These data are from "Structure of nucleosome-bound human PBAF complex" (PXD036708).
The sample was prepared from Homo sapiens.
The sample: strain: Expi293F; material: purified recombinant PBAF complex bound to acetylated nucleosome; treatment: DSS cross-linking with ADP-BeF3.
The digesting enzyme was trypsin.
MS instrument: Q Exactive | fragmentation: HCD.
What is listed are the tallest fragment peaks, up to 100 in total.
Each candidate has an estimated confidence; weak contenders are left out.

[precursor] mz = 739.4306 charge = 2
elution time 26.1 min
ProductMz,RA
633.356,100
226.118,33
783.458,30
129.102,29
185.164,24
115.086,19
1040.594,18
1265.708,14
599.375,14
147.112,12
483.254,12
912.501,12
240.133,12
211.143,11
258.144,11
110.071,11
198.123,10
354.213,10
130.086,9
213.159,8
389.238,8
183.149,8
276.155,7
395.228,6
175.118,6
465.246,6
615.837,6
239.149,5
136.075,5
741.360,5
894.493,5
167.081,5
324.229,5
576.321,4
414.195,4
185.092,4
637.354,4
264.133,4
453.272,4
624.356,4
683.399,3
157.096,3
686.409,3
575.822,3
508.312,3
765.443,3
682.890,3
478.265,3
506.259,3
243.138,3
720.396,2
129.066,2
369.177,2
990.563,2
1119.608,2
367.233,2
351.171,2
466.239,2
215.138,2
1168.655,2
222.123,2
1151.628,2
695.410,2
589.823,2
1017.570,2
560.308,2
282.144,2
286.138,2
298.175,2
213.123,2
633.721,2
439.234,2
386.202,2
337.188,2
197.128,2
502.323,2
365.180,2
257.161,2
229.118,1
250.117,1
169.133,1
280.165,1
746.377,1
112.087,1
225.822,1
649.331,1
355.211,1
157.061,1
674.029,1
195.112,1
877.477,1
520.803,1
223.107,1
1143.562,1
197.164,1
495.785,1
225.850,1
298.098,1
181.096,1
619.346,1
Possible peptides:
  IVPQKEPSPLLEK, 0.99
Mods: none
Elemental formula: C68H116N16O20
Calculated mass: 1476.8552 Da
Cleavages seen: 12 of 12
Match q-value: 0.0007
Protein's organism: Homo sapiens
Termini: one end was not made by the enzyme
Order taken from the database: none
Assigned peaks:
* 147.112 = y1
* 276.155 = y2
* 389.238 = y3
* 502.323 = y4
* 599.375 = y5
* 686.409 = y6
* 783.458 = y7
* 912.501 = y8
* 1040.594 = y9
* 520.803 = y9²⁺
* 1168.655 = y10
* 1265.708 = y11
* 633.356 = y11²⁺
* 682.890 = y12²⁺
* 213.159 = b2
* 695.410 = b6
* 129.102 = y1-H2O
* 130.086 = y1-NH3
* 258.144 = y2-H2O
* 765.443 = y7-H2O
* 894.493 = y8-H2O
* 1151.628 = y10-NH3
* 575.822 = y10-H2O²⁺
* 576.321 = y10-NH3²⁺
* 624.356 = y11-H2O²⁺
* 185.164 = a2
* 157.096 = PS-CO internal
* 167.081 = PS-H2O internal
* 169.133 = VP-CO internal
* 183.149 = PL-CO internal
* 185.092 = PS internal
* 197.128 = VP internal
* 198.123 = PQ-CO internal
* 211.143 = PL internal
* 226.118 = PQ internal
* 257.161 = QK internal
* 264.133 = PSP-H2O internal
* 280.165 = SPL-H2O internal
* 282.144 = PSP internal
* 298.175 = SPL internal
* 324.229 = PLL internal
* 354.213 = PQK internal
* 386.202 = QKE internal
* 395.228 = PSPL internal
* 453.272 = PLLE internal
* 483.254 = PQKE internal
* 508.312 = PSPLL internal
* 637.354 = PSPLLE internal